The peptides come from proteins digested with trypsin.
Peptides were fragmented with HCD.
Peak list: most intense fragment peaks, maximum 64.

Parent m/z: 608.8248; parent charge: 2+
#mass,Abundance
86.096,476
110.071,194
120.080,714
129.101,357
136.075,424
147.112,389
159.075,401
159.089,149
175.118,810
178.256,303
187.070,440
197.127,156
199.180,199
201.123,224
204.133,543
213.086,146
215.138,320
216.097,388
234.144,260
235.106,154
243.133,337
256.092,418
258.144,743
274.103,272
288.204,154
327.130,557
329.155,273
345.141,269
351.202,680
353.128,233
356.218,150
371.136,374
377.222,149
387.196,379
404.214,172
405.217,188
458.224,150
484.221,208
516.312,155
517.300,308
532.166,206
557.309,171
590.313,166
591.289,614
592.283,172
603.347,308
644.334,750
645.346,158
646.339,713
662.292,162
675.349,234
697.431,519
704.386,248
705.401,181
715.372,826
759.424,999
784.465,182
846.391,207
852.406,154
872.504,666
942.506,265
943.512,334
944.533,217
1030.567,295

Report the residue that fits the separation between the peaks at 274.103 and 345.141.
gap=71.038; residue=alanine (A); residue mass=71.037

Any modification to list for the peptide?
Modifications to report: none.

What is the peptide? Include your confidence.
{"DASALIEIQEK": "99%"}

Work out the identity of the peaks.
L/I immonium 86.096
y1-H2O 129.101
y1 147.112
a2 159.075
b2 187.070
b3-H2O 256.092
y2-H2O 258.144
b3 274.103
b4-H2O 327.130
b4 345.141
internal-LIE 356.218
y3 404.214
b5 458.224
y4 517.300
y5 646.339
y6 759.424
y7 872.504
y9 1030.567

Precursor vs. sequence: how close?
Calc. m/z 608.8246, error +0.3 ppm.

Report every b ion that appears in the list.
b2, b3, b4 and b5.